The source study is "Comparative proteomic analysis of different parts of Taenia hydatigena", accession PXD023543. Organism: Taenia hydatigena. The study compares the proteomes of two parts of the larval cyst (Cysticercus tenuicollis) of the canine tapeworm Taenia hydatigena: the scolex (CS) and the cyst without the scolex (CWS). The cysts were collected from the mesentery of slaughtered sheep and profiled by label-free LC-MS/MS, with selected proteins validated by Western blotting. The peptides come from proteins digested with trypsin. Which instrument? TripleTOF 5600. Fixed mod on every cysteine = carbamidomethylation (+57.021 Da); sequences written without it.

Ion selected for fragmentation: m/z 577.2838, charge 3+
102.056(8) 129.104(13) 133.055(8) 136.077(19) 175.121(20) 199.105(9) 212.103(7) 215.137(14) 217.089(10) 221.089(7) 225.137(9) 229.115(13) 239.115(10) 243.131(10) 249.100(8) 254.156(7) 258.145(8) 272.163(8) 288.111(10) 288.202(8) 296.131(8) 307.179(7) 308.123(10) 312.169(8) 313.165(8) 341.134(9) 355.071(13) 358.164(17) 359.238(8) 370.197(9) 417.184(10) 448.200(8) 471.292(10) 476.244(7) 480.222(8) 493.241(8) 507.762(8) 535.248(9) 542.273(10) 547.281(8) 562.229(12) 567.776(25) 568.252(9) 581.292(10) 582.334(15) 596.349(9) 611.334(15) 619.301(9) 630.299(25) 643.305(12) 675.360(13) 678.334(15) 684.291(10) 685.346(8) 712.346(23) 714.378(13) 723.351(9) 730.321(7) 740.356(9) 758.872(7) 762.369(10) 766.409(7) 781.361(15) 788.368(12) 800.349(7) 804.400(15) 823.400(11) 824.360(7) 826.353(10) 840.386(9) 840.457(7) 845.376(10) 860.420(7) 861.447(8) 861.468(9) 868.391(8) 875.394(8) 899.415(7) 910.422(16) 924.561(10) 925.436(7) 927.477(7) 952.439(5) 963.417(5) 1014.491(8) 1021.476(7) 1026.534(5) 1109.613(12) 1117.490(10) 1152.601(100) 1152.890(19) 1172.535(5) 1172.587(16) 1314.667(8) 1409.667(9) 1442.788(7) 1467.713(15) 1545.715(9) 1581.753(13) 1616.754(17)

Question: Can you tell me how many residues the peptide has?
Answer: 16 residues.

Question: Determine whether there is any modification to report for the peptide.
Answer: Modifications to report: none.

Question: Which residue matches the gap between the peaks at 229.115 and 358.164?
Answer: A residue mass of 129.043, that of glutamate (E), matches the observed gap of 129.049.

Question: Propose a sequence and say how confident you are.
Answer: LDELSGTSSQTHDAIR
Certainty: 99%

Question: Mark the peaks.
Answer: {"175.121": "y1", "288.202": "y2", "359.238": "y3", "611.334": "y5", "927.477": "y8", "1014.491": "y9", "1172.587": "y11", "630.299": "y12++", "1616.754": "y15", "229.115": "b2", "358.164": "b3", "823.400": "y7-NH3", "910.422": "y8-NH3", "678.334": "y13-NH3++", "102.056": "imm E"}